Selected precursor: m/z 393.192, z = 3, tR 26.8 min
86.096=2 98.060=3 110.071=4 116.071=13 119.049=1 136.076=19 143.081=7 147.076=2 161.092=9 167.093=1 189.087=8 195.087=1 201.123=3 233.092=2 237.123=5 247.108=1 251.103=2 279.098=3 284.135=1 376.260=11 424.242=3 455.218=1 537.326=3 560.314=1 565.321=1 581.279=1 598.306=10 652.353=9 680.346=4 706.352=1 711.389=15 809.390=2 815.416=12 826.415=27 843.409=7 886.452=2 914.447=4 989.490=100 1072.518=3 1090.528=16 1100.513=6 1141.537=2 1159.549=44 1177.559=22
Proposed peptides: {"STYDITRGHAG": "99%"}
Modifications: none | Molecular formula: C49H76N16O18 | Share of listed intensity explained: 38% | Bond coverage: 7 of 10 | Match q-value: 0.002 | Residues the ladder does not order: T6-G8, A10-G11
Peak identities:
86.096=2[L/I immonium] 98.060=3[unknown] 110.071=4[H immonium] 116.071=13[unknown] 119.049=1[unknown] 136.076=19[Y immonium] 143.081=7[unknown] 147.076=2[y2] 161.092=9[a2] 167.093=1[internal GH-CO] 189.087=8[b2] 195.087=1[internal GH] 201.123=3[unknown] 233.092=2[unknown] 237.123=5[unknown] 247.108=1[unknown] 251.103=2[internal YD-CO] 279.098=3[internal YD] 284.135=1[y3] 376.260=11[unknown] 424.242=3[unknown] 455.218=1[unknown] 537.326=3[unknown] 560.314=1[unknown] 565.321=1[unknown] 581.279=1[y6-NH3] 598.306=10[y6] 652.353=9[unknown] 680.346=4[unknown] 706.352=1[unknown] 711.389=15[y7] 809.390=2[y8-NH3] 815.416=12[unknown] 826.415=27[y8] 843.409=7[unknown] 886.452=2[unknown] 914.447=4[unknown] 989.490=100[unknown] 1072.518=3[y10-H2O] 1090.528=16[y10] 1100.513=6[unknown] 1141.537=2[unknown] 1159.549=44[unknown] 1177.559=22[p]

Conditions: Organism: Homo sapiens. Conditions of this sample: run type: fraction series; strain: SK-N-MC expressing HLA-A*02:01; material: cells; health: Ewing sarcoma; treatment: untreated; extract: HLA class I peptides (bb7.2 immunoprecipitation); fraction: 10. Digestion protocol: none (no protease). Mass spectrometer: Orbitrap Fusion.